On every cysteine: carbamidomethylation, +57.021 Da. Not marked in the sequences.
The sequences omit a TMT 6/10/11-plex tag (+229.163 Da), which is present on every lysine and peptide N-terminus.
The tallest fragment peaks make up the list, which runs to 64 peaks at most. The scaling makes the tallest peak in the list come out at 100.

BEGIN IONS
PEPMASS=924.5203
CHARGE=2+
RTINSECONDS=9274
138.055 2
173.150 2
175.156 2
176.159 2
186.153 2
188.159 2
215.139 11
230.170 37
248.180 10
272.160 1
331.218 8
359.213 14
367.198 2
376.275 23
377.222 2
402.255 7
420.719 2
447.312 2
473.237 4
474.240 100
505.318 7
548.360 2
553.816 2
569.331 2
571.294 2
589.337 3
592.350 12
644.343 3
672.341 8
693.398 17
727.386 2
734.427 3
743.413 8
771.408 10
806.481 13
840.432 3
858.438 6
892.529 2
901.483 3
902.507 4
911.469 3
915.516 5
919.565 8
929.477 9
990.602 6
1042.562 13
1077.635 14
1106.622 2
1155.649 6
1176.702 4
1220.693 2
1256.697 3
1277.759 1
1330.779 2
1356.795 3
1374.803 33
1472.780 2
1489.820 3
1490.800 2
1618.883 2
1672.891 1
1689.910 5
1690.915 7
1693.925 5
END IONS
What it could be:
#1 EDPTVSALLTSEK, 99%
Modified residues: only the fixed ones
Molecular formula: C75[13C]8H140N16[15N]2O28
Calculated mass: 1847.0294 Da
Precursor mass error: -1.8 ppm
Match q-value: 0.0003
Source protein: Glutathione S-transferase omega-1 (GSTO1, P78417)
Location: 208-220
Taxon: Homo sapiens
Interpreted peaks: y1 +K = 376.28; y2 +E = 505.32; y3 +S = 592.35; y4 +T = 693.40; y5 +L = 806.48; y6 +L = 919.57; y7 +A = 990.60; y8 +S = 1077.64; y9 +V = 1176.70; y10 +T = 1277.76; y11 +P = 1374.80; y12 +D = 1489.82; b1 +E = 359.21; b2 +D = 474.24; b3 +P = 571.29; b4 +T = 672.34; b5 +V = 771.41; b6 +S = 858.44; b7 +A = 929.48; b8 +L = 1042.56; b9 +L = 1155.65; b10 +T = 1256.70; b12 +SE = 1472.78; y11-H2O = 1356.80; b6-H2O = 840.43; b7-H2O = 911.47; a1 = 331.22; a4 = 644.34; a5 = 743.41; a7 = 901.48; p-H2O^2 = 915.52; internal LT = 215.14; internal SAL = 272.16; internal PTVSAL = 569.33; whole tag = 230.17

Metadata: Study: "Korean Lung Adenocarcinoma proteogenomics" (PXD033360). Source species: Homo sapiens. Sample details: material: lung tissue; clinical group: never-smoker lung adenocarcinoma without EGFR or ALK alteration; extract: tryptic peptides, high-pH reversed-phase fraction, global proteome; fraction: 8. Digested with trypsin. The instrument was Q Exactive, and the fragmentation method was HCD.